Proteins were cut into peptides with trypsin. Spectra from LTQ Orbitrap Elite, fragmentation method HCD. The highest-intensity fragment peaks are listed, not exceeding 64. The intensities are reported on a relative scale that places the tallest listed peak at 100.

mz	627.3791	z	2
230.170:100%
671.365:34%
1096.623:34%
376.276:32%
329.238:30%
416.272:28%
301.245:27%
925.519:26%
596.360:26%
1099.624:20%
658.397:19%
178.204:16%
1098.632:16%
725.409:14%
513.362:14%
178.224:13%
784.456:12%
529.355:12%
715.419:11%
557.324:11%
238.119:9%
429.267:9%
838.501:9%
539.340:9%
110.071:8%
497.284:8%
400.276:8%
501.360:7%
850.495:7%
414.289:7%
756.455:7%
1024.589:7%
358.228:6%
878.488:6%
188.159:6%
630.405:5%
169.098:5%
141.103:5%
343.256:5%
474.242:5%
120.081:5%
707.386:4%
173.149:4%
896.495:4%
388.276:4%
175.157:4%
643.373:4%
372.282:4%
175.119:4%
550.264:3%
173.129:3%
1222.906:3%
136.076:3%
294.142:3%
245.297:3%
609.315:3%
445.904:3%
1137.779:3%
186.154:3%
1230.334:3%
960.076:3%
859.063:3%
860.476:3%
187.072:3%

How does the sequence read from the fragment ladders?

Precursor: m/z 627.3791; charge: 2+; neutral mass: 1252.744 Da.

Here is the y series, read from the C-terminus and starting from water plus a proton (19.018):
y1 376.276: +357.258 = K(+229.16)
y2 539.340: +163.064 = Y
y3 596.360: +57.020 = G
y4 725.409: +129.049 = E
y6 925.519: +200.110 = possibly L/I + S, or T + V
Remaining mass between the last y ion and MH+: 328.23 = V with the terminal +229.16

Here is the b series, read from the N-terminus and starting from a proton (1.007):
b1 329.238: +328.231 = V with the terminal +229.16
b2 416.272: +87.034 = S
b3 529.355: +113.083 = L/I
b4 658.397: +129.042 = E
b5 715.419: +57.022 = G
b6 878.488: +163.069 = Y
Mass difference, last b ion to MH+ minus H2O: 357.25 = K(+229.16)

The matching peptide is [TMT6plex]-VSIEGYK[TMT6plex]; 1252.743 Da is its calculated mass. The mass differences alone cannot distinguish L from I.

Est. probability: 0.99
Annotated peaks: tag ion 230.170, y1 376.276, b1 329.238, b2 416.272, a1 301.245, y6 925.519, y3 596.360, b4 658.397, y4 725.409, b3 529.355, b5 715.419, y2 539.340, a3 501.360, b6 878.488, a4 630.405, y4-H2O 707.386, a2 388.276, Y immonium 136.076, b6-H2O 860.476